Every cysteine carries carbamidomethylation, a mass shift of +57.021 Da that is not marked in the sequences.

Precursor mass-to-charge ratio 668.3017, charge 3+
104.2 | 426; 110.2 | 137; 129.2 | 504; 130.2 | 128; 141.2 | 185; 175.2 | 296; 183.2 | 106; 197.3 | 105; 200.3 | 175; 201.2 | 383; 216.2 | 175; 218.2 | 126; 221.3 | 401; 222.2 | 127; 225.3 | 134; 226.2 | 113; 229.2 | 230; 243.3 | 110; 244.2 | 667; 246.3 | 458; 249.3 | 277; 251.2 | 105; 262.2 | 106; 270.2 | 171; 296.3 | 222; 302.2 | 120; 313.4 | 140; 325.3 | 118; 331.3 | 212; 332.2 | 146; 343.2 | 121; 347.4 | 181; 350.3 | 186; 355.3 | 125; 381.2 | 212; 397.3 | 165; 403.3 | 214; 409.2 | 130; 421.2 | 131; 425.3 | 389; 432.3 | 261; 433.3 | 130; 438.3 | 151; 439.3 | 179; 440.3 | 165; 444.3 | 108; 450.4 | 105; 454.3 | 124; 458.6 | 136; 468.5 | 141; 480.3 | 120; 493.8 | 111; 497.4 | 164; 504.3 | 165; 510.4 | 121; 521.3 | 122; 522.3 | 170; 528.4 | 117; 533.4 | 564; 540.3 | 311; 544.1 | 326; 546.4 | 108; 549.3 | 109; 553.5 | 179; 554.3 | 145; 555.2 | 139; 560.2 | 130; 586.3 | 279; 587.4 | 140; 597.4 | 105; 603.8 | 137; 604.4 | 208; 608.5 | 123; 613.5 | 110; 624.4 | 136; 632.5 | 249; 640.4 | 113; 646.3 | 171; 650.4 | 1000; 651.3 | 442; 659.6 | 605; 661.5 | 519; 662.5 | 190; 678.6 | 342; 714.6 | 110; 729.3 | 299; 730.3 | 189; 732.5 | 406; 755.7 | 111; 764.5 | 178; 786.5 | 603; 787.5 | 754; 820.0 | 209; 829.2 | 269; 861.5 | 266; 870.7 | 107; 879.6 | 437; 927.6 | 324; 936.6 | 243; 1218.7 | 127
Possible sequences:
1. MNTEATHDQNEAQTTGVR, very high
Mods: none
Elemental formula: C78H127N27O33S
Monoisotopic mass: 2001.8810 Da
Precursor mass error: +1.1 ppm
Matched intensity: 29%
Cleavages seen: 13 of 17
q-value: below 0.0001
Order not shown by the fragments: D8-N10, T15-V17
Peak identities:
104.2 → imm(M)
110.2 → imm(H)
175.2 → y1
218.2 → a2
229.2 → b2-NH3
246.3 → b2
331.3 → y3 or y6 2+
432.3 → y4
533.4 → y5
661.5 → y6
662.5 → y6 isotope
678.6 → y12 2+
729.3 → y13 2+
732.5 → y7
764.5 → y14 2+
786.5 → b14 2+
829.2 → y15 2+
861.5 → y8
879.6 → y16 2+
936.6 → y17 2+
1218.7 → y11

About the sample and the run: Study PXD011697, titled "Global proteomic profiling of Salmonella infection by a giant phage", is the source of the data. Taxon: Salmonella phage SPN3US. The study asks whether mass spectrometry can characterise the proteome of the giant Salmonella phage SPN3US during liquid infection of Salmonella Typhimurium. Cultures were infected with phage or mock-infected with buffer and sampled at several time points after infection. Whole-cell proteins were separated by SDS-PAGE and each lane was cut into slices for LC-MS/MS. Recorded for this sample: material: cells; medium: M9CA medium with glucose. Digested with trypsin. The mass spectrometer used for acquisition was Orbitrap Fusion Lumos. Fragment masses are of low resolution, good to about 0.5 m/z.